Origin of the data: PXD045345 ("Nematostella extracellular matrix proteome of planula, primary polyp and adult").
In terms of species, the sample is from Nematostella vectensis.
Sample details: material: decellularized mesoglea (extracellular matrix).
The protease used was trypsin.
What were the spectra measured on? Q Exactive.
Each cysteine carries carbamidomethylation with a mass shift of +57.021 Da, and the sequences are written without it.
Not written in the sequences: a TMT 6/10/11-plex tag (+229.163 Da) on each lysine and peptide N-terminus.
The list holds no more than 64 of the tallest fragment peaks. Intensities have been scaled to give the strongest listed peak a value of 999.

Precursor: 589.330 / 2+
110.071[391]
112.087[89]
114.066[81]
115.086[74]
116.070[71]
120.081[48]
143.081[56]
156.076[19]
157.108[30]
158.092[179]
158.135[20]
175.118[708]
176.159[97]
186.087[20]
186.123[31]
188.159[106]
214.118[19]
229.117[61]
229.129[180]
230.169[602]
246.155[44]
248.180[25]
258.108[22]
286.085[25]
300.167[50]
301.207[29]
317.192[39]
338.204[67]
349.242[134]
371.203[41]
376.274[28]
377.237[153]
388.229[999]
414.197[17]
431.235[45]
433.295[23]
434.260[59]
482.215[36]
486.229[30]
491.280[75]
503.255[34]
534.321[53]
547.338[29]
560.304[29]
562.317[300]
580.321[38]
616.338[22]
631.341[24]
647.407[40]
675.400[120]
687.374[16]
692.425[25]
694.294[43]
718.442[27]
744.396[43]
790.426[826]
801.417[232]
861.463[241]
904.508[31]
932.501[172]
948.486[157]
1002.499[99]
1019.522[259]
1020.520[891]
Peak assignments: y1 at 175.118, y2 at 246.155, y3 at 317.192, y4 at 388.229, y5 at 503.255, y6 at 616.338, y7 at 687.374, y8 at 744.396, y9 at 801.417, b1 at 377.237, b2 at 434.260, b3 at 491.280, b4 at 562.317, b5 at 675.400, b6 at 790.426, b7 at 861.463, b8 at 932.501, y1-H2O at 157.108, y1-NH3 at 158.092, y2-NH3 at 229.129, y3-NH3 at 300.167, y4-NH3 at 371.203, y5-NH3 at 486.229, a1 at 349.242, a4 at 534.321, a5 at 647.407, a8 at 904.508, parent-H2O++ at 580.321, internal AA-CO at 115.086, internal AA at 143.081, internal GGA at 186.087, internal AAA at 214.118, internal LD at 229.117, internal DAA at 258.108, imm. R-NH3 at 112.087, imm. F at 120.081, tag ion at 230.169
Hits:
1) FGGALDAAAR [0.99]
Formula: C49[13C]4H85N14[15N]O15
Intensity explained: 69%
Bond coverage: 9 of 9
Protein match: ATP-citrate synthase (NEMVEDRAFT_v1g211386, A7SFA3)
Protein's organism: Nematostella vectensis
Neutral mass: 1176.645 Da
Stretches of unproven order: none